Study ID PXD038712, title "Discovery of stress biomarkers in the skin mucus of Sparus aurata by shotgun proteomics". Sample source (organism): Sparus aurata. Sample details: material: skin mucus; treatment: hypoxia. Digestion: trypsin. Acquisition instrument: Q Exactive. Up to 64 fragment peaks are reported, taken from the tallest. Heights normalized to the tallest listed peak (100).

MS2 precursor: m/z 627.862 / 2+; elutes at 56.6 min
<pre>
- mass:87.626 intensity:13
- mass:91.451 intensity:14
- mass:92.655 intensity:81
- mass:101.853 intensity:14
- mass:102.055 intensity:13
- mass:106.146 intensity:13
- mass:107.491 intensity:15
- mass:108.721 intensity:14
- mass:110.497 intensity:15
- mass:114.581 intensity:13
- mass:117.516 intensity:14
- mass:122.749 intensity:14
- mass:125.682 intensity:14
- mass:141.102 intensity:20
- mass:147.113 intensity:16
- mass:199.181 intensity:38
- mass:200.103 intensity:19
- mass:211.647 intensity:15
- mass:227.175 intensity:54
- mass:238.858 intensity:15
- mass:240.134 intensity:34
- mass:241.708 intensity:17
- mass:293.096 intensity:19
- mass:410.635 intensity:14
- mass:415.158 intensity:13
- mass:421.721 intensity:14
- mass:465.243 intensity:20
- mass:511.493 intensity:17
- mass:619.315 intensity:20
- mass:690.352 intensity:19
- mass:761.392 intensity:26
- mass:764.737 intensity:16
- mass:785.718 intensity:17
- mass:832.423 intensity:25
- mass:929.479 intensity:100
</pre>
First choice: LLVPAAASVSGNR
Confidence: near certain
Elemental formula: C54H95N17O17
Monoisotopic mass: 1253.7092 Da
Intensity explained: 42%
Bond coverage: 6 of 12
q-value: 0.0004
From protein: Nuclear pore complex protein Nup153 (ptdss1b, A0A671U210)
Protein positions: 381-393
Taxon: Sparus aurata
Measured neutral mass: 1253.709 Da
Order not fixed by the main ion series: S8-R13
Ion assignments:
<pre>
- mass:87.626 intensity:13 ion:n/a
- mass:91.451 intensity:14 ion:n/a
- mass:92.655 intensity:81 ion:n/a
- mass:101.853 intensity:14 ion:n/a
- mass:102.055 intensity:13 ion:n/a
- mass:106.146 intensity:13 ion:n/a
- mass:107.491 intensity:15 ion:n/a
- mass:108.721 intensity:14 ion:n/a
- mass:110.497 intensity:15 ion:n/a
- mass:114.581 intensity:13 ion:n/a
- mass:117.516 intensity:14 ion:n/a
- mass:122.749 intensity:14 ion:n/a
- mass:125.682 intensity:14 ion:n/a
- mass:141.102 intensity:20 ion:n/a
- mass:147.113 intensity:16 ion:n/a
- mass:199.181 intensity:38 ion:a2
- mass:200.103 intensity:19 ion:n/a
- mass:211.647 intensity:15 ion:n/a
- mass:227.175 intensity:54 ion:b2
- mass:238.858 intensity:15 ion:n/a
- mass:240.134 intensity:34 ion:PAA internal
- mass:241.708 intensity:17 ion:n/a
- mass:293.096 intensity:19 ion:n/a
- mass:410.635 intensity:14 ion:n/a
- mass:415.158 intensity:13 ion:n/a
- mass:421.721 intensity:14 ion:n/a
- mass:465.243 intensity:20 ion:y10++
- mass:511.493 intensity:17 ion:n/a
- mass:619.315 intensity:20 ion:y6
- mass:690.352 intensity:19 ion:y7
- mass:761.392 intensity:26 ion:y8
- mass:764.737 intensity:16 ion:n/a
- mass:785.718 intensity:17 ion:n/a
- mass:832.423 intensity:25 ion:y9
- mass:929.479 intensity:100 ion:y10
</pre>